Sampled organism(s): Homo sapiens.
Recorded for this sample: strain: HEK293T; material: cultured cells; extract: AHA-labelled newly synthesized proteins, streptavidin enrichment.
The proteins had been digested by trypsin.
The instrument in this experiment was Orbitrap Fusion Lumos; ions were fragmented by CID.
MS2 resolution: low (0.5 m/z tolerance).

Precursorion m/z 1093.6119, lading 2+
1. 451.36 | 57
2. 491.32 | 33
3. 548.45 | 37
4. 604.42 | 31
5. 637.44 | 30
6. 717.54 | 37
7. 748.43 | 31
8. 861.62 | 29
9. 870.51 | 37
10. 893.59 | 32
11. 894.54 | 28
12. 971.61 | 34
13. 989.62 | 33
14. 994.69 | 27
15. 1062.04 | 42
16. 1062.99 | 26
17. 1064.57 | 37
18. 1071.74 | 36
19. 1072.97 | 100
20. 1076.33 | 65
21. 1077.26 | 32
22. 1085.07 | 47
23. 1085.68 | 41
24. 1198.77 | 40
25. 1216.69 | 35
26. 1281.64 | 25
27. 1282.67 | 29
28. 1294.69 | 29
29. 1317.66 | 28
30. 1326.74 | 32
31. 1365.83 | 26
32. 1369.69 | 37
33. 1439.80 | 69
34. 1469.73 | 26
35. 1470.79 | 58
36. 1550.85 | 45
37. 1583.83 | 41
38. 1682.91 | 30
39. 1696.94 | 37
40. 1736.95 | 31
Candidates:
1. (+304.21)-WLLTSGTTEANAWK(+304.21)	99%
Modified residues: a TMTpro tag on the N-terminus and a TMTpro tag on K14 | Theoretical neutral mass: 2185.2028 Da | Precursor error: +2.9 ppm | Explained intensity: 21% | Backbone bonds with an ion: 7 of 13 | Protein match: Streptavidin (P22629) | Position in protein: 132-145 | Organism: Streptomyces avidinii | Observed mass: 2185.209 Da | Cleavage: one end was not made by the enzyme
Fragment annotation:
| m/z | ion |
|---|---|
| 451.36 | y1 |
| 491.32 | b1 |
| 604.42 | b2 |
| 637.44 | y2 |
| 717.54 | b3 |
| 893.59 | y5 |
| 1085.07 | precursor-H2O 2+ |
| 1281.64 | y9 |
| 1469.73 | y11 |